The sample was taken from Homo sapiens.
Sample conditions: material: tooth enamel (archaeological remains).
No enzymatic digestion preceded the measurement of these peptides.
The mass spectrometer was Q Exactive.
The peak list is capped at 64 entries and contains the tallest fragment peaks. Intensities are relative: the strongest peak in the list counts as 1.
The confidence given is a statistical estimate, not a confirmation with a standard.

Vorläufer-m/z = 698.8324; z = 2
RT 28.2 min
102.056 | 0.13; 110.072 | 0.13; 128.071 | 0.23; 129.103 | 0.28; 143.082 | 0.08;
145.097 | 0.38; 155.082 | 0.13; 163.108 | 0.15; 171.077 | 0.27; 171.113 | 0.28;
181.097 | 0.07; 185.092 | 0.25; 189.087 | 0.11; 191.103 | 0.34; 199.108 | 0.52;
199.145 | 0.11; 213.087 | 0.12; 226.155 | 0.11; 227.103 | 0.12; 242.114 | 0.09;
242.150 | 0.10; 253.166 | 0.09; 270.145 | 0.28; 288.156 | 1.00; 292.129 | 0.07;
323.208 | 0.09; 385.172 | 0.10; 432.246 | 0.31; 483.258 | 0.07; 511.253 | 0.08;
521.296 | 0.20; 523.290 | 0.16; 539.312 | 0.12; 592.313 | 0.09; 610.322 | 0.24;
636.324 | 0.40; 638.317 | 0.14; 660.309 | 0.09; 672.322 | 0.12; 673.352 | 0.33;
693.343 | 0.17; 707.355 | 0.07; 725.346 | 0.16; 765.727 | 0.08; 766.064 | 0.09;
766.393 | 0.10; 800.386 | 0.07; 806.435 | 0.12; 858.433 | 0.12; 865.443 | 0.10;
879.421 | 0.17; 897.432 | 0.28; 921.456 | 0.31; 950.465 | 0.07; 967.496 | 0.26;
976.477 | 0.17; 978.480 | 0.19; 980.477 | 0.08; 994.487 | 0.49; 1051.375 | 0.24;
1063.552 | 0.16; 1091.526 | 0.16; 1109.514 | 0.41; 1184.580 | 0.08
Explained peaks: 102.056 E immonium | 185.092 a2+ | 191.103 y2+ | 213.087 b2+ | 242.114 internal-SPG | 270.145 y3-H2O+ | 288.156 y3+ | 292.129 b3-H2O+ | 323.208 internal-PPK | 385.172 internal-AESP | 523.290 internal-PPKAE | 610.322 a6+ | 638.317 b6+ | 672.322 y7+ | 725.346 b7+ | 879.421 b9+ | 980.477 b10+ | 1109.514 b11+ | 1184.580 y12+
Peptide call: DPPKAESPGTEPTA
ID confidence: confident, 99%
Mods: none
Monoisotopic mass: 1395.6518 Da
Mass error: -1.1 ppm
Matched intensity: 33%
Precursor neutral mass: 1395.650 Da
Residues whose order the peaks leave open: D1-P2, P3-E6, P8-G9, T13-A14